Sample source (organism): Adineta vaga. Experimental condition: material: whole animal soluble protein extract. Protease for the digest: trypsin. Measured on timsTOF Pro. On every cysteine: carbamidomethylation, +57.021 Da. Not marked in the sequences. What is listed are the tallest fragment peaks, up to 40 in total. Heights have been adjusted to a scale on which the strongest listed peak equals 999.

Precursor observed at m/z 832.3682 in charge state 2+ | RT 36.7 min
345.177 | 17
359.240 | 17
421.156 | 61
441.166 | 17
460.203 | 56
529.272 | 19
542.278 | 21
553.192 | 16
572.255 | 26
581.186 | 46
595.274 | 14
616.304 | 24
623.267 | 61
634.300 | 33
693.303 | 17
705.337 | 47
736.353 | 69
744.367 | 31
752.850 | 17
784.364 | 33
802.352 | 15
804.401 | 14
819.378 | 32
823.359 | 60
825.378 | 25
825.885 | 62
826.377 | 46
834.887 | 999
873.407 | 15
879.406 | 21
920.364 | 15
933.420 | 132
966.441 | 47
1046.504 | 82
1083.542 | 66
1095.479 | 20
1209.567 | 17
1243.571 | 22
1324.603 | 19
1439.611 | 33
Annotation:
mz,ion
421.156,b(3)
529.272,y(5)
542.278,y(10) 2+
553.192,a(4)
581.186,b(4)
616.304,y(6)
744.367,y(7)
823.359,prec-H2O 2+
873.407,y(8)
920.364,b(7)
1083.542,y(10)
1243.571,y(11)
Matches:
- CPYCPLEQSPADAR (confidence 90%)
Formula: C69H106N20O24S2 | Calculated mass: 1662.7130 Da | Error: +5.3 ppm | Order not fixed by the main ion series: C1-Y3, P5-L6, P10-R14